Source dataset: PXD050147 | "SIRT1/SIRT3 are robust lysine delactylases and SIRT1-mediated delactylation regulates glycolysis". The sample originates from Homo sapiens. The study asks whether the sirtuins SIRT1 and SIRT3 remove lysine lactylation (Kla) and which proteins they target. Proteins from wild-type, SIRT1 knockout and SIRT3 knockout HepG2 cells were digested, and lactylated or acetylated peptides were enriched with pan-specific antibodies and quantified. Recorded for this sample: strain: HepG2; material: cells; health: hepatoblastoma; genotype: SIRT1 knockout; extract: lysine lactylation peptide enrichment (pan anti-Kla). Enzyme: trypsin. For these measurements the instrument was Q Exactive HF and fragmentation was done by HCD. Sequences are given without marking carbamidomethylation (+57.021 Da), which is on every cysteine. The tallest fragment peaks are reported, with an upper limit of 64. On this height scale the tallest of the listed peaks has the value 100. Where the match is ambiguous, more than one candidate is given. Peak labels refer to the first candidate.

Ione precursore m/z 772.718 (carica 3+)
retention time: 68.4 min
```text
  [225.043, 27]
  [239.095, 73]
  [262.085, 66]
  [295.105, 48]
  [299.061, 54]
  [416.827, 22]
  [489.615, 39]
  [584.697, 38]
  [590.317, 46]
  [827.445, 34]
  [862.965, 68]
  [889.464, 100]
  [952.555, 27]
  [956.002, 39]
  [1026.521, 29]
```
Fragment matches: y6 590.32 | y9 +PTT 889.46 | y10 +H 1026.52 | y15 2+ 827.45 | y16 2+ +A 862.97 | y17 2+ +W 956.00 | b2 +NM[Oxidation] 262.09
Match: NM[Oxidation]GSWASLVQK[Lactyl]HPTTPSSTAK
Probability correct: 35%
Close rivals: none
Observed mass: 2315.132 Da